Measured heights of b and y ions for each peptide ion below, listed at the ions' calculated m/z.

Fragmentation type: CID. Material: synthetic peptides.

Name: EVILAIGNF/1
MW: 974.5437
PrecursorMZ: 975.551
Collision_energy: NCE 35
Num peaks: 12
337.151 2 y3
342.202 5 b3
450.235 13 y4
455.286 6 b4
521.272 27 y5
526.324 85 b5
634.356 31 y6
639.408 100 b6
696.429 38 b7
747.440 17 y7
810.472 61 b8
846.508 1 y8

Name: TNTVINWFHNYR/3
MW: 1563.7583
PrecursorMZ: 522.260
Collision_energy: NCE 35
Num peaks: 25
175.119 1 y1
216.098 12 b2
295.146 1 y4^2
317.146 3 b3
338.182 1 y2
368.680 1 y5^2
416.214 2 b4
452.225 2 y3
461.720 3 y6^2
518.741 1 y7^2
529.298 1 b5
575.283 69 y8^2
589.284 4 y4
614.299 1 b10^2
624.817 44 y9^2
643.341 1 b6
675.341 100 y10^2
695.831 1 b11^2
732.363 4 y11^2
736.353 2 y5
829.420 1 b7
922.432 1 y6
976.489 1 b8
1036.475 1 y7
1149.559 1 y8

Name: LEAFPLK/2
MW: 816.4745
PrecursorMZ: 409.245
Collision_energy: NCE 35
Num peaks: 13
147.113 1 y1
243.134 40 b2
260.197 1 y2
288.181 1 y5^2
314.171 5 b3
352.703 1 y6^2
357.250 5 y3
461.239 2 b4
504.318 8 y4
558.292 1 b5
575.355 100 y5
671.376 2 b6
704.398 11 y6

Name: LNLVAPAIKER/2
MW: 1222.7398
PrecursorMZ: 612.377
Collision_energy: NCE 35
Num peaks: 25
175.119 1 y1
228.134 23 b2
304.162 2 y2
308.692 1 y5^2
341.218 29 b3
357.219 7 y6^2
392.737 5 y7^2
432.257 6 y3
440.287 11 b4
442.272 10 y8^2
498.814 45 y9^2
511.324 12 b5
525.321 2 b10^2
545.341 4 y4
555.835 21 y10^2
616.378 1 y5
679.414 1 b7
713.430 100 y6
784.468 97 y7
792.498 2 b8
883.536 47 y8
920.593 1 b9
996.620 21 y9
1049.635 5 b10
1110.663 1 y10

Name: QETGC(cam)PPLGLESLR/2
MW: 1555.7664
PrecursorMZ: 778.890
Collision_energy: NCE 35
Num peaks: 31
258.108 2 b2
288.203 1 y2
359.156 1 b3
375.235 4 y3
394.237 1 y7^2
416.178 10 b4
442.764 1 y8^2
491.290 28 y9^2
504.278 6 y4
571.305 2 y10^2
576.208 11 b5
599.816 1 y11^2
617.362 2 y5
650.340 4 y12^2
673.261 1 b6
674.383 15 y6
714.861 1 y13^2
770.314 100 b7
787.467 2 y7
883.398 3 b8
884.520 8 y8
940.419 1 b9
981.573 87 y9
1053.503 2 b10
1141.603 3 y10
1182.546 1 b11
1198.625 4 y11
1269.578 1 b12
1299.673 7 y12
1382.662 1 b13
1428.715 1 y13

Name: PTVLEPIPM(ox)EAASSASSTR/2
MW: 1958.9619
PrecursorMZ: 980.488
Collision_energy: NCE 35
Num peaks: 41
276.167 1 y2
298.176 2 b3
363.199 2 y3
411.260 6 b4
419.207 1 y9^2
450.231 2 y4
521.268 2 y5
540.303 27 b5
605.772 10 y12^2
608.300 4 y6
637.356 3 b6
662.314 1 y13^2
695.332 6 y7
710.840 9 y14^2
750.440 22 b7
766.369 5 y8
775.362 2 y15^2
831.904 2 y16^2
837.406 4 y9
847.492 1 b8
881.438 4 y17^2
931.962 1 y18^2
966.449 2 y10
994.528 1 b9
1113.484 1 y11
1123.570 1 b10
1194.608 2 b11
1210.537 75 y12
1265.645 3 b12
1323.621 3 y13
1352.677 1 b13
1420.674 100 y14
1439.709 1 b14
1510.746 2 b15
1549.716 12 y15
1597.778 1 b16
1662.800 3 y16
1684.810 1 b17
1761.869 1 y17
1785.858 1 b18
1862.916 1 y18

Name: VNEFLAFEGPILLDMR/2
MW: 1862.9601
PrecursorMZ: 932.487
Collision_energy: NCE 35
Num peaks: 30
306.159 7 y2
343.161 1 b3
421.186 7 y3
490.230 2 b4
522.281 1 y9^2
534.270 9 y4
603.314 8 b5
631.334 1 y11^2
647.354 12 y5
674.351 13 b6
760.439 2 y6
761.410 2 y13^2
821.419 12 b7
825.932 4 y14^2
857.491 34 y7
914.513 100 y8
950.462 16 b8
1007.483 13 b9
1043.555 45 y9
1104.536 1 b10
1190.624 42 y10
1217.620 7 b11
1261.661 32 y11
1330.704 8 b12
1374.745 7 y12
1443.788 8 b13
1521.813 2 y13
1558.815 3 b14
1650.856 1 y14
1689.856 2 b15

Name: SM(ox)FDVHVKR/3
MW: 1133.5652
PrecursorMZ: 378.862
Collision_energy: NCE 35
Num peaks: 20
175.119 2 y1
235.075 10 b2
270.174 4 y4^2
303.214 1 y2
319.708 44 y5^2
367.152 5 b6^2
377.222 1 y6^2
382.143 1 b3
402.282 3 y3
416.687 1 b7^2
450.756 100 y7^2
480.734 1 b8^2
497.170 7 b4
524.274 7 y8^2
539.341 1 y4
596.238 1 b5
638.410 1 y5
733.297 1 b6
753.437 1 y6
832.366 1 b7

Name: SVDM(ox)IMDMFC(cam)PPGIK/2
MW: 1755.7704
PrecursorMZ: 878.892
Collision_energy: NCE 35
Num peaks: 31
260.197 2 y2
302.135 1 b3
317.218 3 y3
409.715 5 y7^2
414.271 11 y4
449.170 7 b4
475.235 4 y8^2
511.324 100 y5
562.254 9 b5
598.269 2 y10^2
654.811 6 y11^2
671.354 57 y6
693.295 14 b6
728.329 8 y12^2
785.842 13 y13^2
808.322 19 b7
818.423 34 y7
835.376 43 y14^2
939.362 10 b8
949.463 33 y8
1064.490 35 y9
1086.430 22 b9
1195.531 33 y10
1246.461 70 b10
1308.615 10 y11
1343.514 6 b11
1440.567 2 b12
1455.650 1 y12
1497.588 6 b13
1570.677 1 y13
1610.672 28 b14